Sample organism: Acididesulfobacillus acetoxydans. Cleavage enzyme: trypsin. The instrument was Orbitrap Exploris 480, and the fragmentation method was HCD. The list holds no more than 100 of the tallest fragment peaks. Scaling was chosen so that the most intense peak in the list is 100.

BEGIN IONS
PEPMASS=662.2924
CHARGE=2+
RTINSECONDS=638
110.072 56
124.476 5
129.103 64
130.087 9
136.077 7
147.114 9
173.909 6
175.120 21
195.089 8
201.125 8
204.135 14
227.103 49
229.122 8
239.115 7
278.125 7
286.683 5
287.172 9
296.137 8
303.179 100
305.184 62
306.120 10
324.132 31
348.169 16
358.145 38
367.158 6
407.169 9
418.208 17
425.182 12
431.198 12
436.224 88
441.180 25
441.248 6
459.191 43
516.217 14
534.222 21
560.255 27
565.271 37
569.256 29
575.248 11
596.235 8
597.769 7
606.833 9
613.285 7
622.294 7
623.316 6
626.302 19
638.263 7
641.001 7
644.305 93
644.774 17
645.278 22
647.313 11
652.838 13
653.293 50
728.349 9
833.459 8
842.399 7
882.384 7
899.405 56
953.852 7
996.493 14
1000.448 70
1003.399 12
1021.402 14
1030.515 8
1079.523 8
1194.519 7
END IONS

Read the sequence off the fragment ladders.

Charge 2+ and m/z 662.2924 put the neutral mass of the precursor at 1322.570 Da.

Series: y; read from: C-terminus; start: water plus a proton (19.018):
y1 175.120: +156.102 = R
y2 303.179: +128.059 = Q
y3 418.208: +115.029 = D
y4 565.271: +147.063 = F
y5 728.349: +163.078 = Y
y7 899.405: +171.056 = a gap (could be G + N, in either order)
y8 1000.448: +101.043 = T
y10 1194.519: +194.071 = a gap (could be G + H, in either order)
Step from the last y ion to MH+: 129.06 = E

b ladder (N-terminus first), start = proton (1.007):
b? 324.132: +323.125 = a gap (could be H + W, in either order)
b? 425.182: +101.050 = T
b? 596.235: +171.053 = a gap (could be G + N, in either order)
b? 1021.402: +425.167 = a gap (residues unknown)
From the last b ion to the whole peptide (MH+, less water): 284.16 = a gap (could be Q + R, in either order)

That gives E[194.071 Da]T[171.053 Da]YFDQR; these steps do not settle the rest.

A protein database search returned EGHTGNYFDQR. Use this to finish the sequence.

194.071 = GH (calculated 194.080)
171.053 = GN (calculated 171.064)
Whole peptide: calculated 1322.564 Da, measured 1322.570.

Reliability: secure
Annotation: {"110.072": "imm(H)", "136.077": "imm(Y)", "175.120": "y1", "195.089": "GH internal", "239.115": "HT internal", "296.137": "a3", "303.179": "y2", "306.120": "b3-H2O", "324.132": "b3", "407.169": "b4-H2O", "418.208": "y3", "425.182": "b4", "560.255": "y9-H2O 2+", "565.271": "y4", "569.256": "y9 2+", "596.235": "b6", "597.769": "y10 2+", "653.293": "precursor-H2O 2+", "728.349": "y5", "882.384": "y7-NH3", "899.405": "y7", "1000.448": "y8", "1003.399": "b9-H2O", "1021.402": "b9", "1194.519": "y10"}